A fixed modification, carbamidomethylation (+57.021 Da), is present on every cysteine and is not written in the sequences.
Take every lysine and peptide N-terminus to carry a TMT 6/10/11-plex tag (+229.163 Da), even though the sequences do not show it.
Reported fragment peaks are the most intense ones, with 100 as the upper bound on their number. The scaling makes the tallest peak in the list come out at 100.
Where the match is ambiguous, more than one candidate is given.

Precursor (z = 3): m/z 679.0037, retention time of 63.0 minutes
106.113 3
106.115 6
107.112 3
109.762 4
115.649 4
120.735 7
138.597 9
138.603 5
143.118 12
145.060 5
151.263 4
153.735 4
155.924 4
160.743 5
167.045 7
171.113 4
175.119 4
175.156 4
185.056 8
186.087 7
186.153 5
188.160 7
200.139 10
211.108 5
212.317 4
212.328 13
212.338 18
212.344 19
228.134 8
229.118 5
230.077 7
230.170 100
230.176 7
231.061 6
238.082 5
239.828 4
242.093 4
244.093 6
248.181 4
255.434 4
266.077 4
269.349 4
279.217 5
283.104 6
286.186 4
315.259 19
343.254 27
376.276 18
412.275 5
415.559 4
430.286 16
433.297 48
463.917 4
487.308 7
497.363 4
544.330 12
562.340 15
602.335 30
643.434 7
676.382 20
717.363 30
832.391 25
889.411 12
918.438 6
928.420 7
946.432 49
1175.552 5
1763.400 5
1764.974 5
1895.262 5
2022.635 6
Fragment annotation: 143.118 internal GL-CO | 145.060 internal SG | 171.113 internal GL | 186.087 internal NA | 228.134 internal GGL | 229.118 internal LD | 230.077 internal DN | 230.170 cleaved tag | 231.061 internal DD | 244.093 internal NE | 315.259 a1 | 343.254 b1 | 376.276 y1 | 412.275 b2-H2O | 430.286 b2 | 433.297 y2 | 487.308 b3 | 544.330 y3-H2O | 562.340 y3 | 602.335 b4 | 676.382 y4 | 717.363 b5 | 832.391 b6 | 889.411 b7 | 918.438 a8 | 928.420 b8-H2O | 946.432 b8
ID: ISGDDDGGLDNANEGK, probability 0.99
Formula: C77[13C]8H137N21[15N]2O34; Calculated mass: 2033.9907 Da; Mass error: -0.7 ppm; Matched intensity: 66%; Backbone bonds with an ion: 12 of 15; Source protein: Insulator binding factor 1, isoform A (Ibf1, Q9VHG5); Location: 80-95; Organism: Drosophila melanogaster; Observed mass: 2033.989 Da; Residues the ladder does not order: L9-A12

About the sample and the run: Source species: Drosophila melanogaster. Experimental condition: material: whole embryos; time: 3-5 h after egg laying (post-MZT); extract: iPOND streptavidin pull-down of EdU-labelled nascent chromatin; multiplexed conditions: EdU pulse and thymidine chase replicates. For digestion, trypsin was used. For these spectra the fragmentation method was HCD.